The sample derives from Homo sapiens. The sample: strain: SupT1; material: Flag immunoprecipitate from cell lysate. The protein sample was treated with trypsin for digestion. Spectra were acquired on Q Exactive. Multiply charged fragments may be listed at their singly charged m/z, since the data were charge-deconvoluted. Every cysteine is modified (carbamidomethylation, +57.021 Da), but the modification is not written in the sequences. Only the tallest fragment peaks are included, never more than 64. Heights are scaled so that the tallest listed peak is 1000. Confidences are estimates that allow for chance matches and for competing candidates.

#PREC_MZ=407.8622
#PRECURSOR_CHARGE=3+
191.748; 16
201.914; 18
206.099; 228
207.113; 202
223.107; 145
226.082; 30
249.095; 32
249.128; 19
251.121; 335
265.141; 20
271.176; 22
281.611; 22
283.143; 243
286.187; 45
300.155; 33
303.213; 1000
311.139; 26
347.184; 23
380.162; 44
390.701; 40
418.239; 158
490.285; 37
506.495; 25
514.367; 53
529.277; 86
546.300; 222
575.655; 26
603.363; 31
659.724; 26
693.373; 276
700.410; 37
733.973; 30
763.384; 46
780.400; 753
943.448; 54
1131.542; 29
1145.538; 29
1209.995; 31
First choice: MFYSFQDKR, probability 99%
Mass error: -0.0 ppm
Matched intensity: 74%
Bond coverage: 6 of 8
From protein: Serine/threonine-protein kinase 38-like (STK38L, Q9Y2H1)
Protein positions: 153-161
Protein's organism: Homo sapiens
Ions assigned:
303.213 y2
418.239 y3
546.300 y4
693.373 y5
347.184 y5^2
780.400 y6
390.701 y6^2
943.448 y7
286.187 y2-NH3
529.277 y4-NH3
265.141 y4-NH3^2
763.384 y6-NH3
251.121 a2
283.143 int. FY-CO
311.139 int. FY